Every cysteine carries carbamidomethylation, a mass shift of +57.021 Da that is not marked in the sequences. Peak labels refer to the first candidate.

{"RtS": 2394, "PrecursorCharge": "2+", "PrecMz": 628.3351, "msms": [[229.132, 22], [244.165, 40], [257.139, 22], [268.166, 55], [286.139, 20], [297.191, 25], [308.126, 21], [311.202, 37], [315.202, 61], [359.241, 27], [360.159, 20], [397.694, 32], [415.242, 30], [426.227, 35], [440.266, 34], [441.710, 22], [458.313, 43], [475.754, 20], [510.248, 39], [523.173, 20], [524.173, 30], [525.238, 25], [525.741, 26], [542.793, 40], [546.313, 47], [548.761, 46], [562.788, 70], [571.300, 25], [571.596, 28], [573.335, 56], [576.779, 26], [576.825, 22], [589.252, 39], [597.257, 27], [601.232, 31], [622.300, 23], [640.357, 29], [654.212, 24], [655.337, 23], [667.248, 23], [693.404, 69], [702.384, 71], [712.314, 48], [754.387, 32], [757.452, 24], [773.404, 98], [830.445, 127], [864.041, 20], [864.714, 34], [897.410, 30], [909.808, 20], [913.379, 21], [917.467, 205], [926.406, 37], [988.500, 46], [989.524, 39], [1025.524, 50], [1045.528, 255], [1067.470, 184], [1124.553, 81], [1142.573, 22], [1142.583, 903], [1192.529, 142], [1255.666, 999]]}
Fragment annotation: y2-NH3 229.13, b3 268.17, y3 359.24, b5 426.23, y4 458.31, y12-H2O 2+ 562.79, y5 573.34, y6 702.38, y7 773.40, y8 830.45, y9 917.47, y10 988.50, y11 1045.53, y12-H2O 1124.55, y12 1142.58, precursor 1255.67
Hits: {"LPGASGAEDVLAR": "confident, 99%"}
Explained intensity: 64%
Cleavages seen: 10 of 12
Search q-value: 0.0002
Protein: PspA/IM30 family regulatory protein (CCNA_02447, A0A0H3CC43)
Protein positions: 211-223
Taxon: Caulobacter vibrioides
Peptide ends: one end was not made by the enzyme
Stretches of unproven order: L11-R13

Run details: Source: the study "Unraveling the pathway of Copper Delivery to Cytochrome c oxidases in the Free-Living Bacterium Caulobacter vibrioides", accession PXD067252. Sample from Caulobacter vibrioides NA1000. The proteins were cleaved with trypsin. The mass spectrometer was timsTOF Pro.